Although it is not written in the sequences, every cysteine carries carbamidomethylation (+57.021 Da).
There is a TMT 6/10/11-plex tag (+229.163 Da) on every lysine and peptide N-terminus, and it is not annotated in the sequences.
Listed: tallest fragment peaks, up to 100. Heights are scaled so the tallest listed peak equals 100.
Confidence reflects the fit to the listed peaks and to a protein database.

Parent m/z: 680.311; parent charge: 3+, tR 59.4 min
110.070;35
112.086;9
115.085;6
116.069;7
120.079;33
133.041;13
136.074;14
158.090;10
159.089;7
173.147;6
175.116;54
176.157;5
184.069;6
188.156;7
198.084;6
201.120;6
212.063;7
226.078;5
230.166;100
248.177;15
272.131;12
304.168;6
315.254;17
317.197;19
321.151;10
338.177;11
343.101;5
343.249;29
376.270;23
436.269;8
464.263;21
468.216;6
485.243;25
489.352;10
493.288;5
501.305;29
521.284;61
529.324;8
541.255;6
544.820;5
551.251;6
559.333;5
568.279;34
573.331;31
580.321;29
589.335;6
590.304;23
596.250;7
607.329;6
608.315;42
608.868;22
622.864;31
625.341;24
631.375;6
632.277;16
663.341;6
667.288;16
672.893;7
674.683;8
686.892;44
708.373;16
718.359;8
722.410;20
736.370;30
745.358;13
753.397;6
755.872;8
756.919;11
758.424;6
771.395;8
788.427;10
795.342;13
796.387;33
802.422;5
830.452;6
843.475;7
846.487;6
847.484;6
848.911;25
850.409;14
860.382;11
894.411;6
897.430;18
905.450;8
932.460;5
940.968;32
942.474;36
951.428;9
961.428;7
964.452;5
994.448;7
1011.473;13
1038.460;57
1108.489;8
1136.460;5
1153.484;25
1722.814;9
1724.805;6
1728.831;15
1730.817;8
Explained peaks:
175.12 → y1 +R
338.18 → y2 +Y
485.24 → y3 +F
632.28 → y4 +M(+15.99)
745.36 → y5 +I
860.38 → y6 +D
961.43 → y7 +T
317.20 → b1 +S
464.26 → b2 +F
521.28 → b3 +G
608.32 → b4 +S
736.37 → b5 +Q
850.41 → b6 +N
964.45 → b7 +N
158.09 → y1-NH3
321.15 → y2-NH3
468.22 → y3-NH3
568.28 → y4-CH4SO
796.39 → y6-CH4SO
897.43 → y7-CH4SO
1011.47 → y8-CH4SO
590.30 → b4-H2O
718.36 → b5-H2O
436.27 → a2
493.29 → a3
580.32 → a4
708.37 → a5
112.09 → immonium R-NH3
120.08 → immonium F
136.07 → immonium Y
230.17 → intact tag
Proposed sequence: SFGSQNNNTDIM(+15.99)FYR, probability 99%
Modifications: oxidation on M12
Molecular formula: C85[13C]4H132N23[15N]O29S
Theoretical neutral mass: 2037.9417 Da
Matched intensity: 44%
Bond coverage: 14 of 14
Protein match: Ryanodine receptor 2 (Ryr2, E9Q401)
Organism: Mus musculus

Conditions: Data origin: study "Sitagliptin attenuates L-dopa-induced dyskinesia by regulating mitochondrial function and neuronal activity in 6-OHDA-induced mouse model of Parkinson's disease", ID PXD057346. Organism of origin: Mus musculus. Recorded for this sample: run type: fraction series; material: striatum; mixed conditions: vehicle + L-dopa and sitagliptin + L-dopa; fraction: fraction 01. enzyme=trypsin. The fragmentation method was HCD, and the measurements were made on Orbitrap Exploris 240.